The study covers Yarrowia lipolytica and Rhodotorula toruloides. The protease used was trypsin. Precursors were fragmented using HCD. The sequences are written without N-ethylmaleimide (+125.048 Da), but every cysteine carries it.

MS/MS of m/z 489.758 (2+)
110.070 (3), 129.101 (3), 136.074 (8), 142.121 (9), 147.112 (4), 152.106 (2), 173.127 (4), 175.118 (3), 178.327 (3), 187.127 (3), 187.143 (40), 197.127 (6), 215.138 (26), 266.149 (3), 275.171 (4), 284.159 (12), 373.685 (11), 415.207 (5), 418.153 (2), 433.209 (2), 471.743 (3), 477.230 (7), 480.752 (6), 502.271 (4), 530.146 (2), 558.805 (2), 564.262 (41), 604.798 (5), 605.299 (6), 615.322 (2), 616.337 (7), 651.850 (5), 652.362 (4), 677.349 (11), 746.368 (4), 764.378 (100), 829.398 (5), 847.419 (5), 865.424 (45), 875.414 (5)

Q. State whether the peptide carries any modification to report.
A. No, there is none to report.

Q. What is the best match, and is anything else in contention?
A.
#1 ITSISGSADK (99%)

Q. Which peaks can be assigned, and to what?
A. 147.112 y1, 477.230 y5, 564.262 y6, 677.349 y7, 764.378 y8, 865.424 y9, 433.209 y9++, 215.138 b2, 129.101 y1-H2O, 746.368 y8-H2O, 373.685 y8-H2O++, 847.419 y9-H2O, 197.127 b2-H2O, 284.159 b3-H2O, 187.143 a2, 480.752 parent-H2O++

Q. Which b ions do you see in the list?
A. b2.